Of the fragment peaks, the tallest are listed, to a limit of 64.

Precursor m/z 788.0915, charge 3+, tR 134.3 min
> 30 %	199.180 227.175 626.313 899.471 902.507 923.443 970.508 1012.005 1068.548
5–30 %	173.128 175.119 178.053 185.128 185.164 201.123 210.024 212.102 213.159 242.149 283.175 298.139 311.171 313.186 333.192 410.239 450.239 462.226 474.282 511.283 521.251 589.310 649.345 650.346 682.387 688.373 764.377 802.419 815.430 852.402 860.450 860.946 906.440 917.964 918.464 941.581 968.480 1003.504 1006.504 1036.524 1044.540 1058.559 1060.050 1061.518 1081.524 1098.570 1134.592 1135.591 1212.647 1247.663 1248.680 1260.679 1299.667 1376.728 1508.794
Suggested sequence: LILSTDTLEELKEIDKGMWK
Match confidence: secure, 99%
Runners-up: -
Modifications: none; Monoisotopic mass: 2361.2501 Da; Mass error: +1.1 ppm; Intensity explained: 34%; Backbone bonds with an ion: 13 of 19; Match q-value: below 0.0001; From protein: Ubiquinol-cytochrome c reductase complex assembly factor 2 (UQCC2, Q9BRT2); Taxon: Homo sapiens; Measured neutral mass: 2361.253 Da; Stretches of unproven order: T7-E9, E13-I14, G17-M18, W19-K20
Ion assignments: 199.18 a2, 227.18 b2, 333.19 y2, 521.25 y4, 649.35 y5, 764.38 y6, 860.45 y14²⁺, 860.95 y14²⁺ iso1, 917.96 y15²⁺, 918.46 y15²⁺ iso1, 968.48 y16²⁺, 1003.50 y17-NH3²⁺, 1006.50 y8, 1012.01 y17²⁺, 1060.05 y18-NH3²⁺, 1068.55 y18²⁺, 1134.59 y9, 1247.66 y10, 1376.73 y11

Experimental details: Species in the dataset: Homo sapiens and Mus musculus. Proteins were digested with trypsin. Note that the instrument was Q Exactive.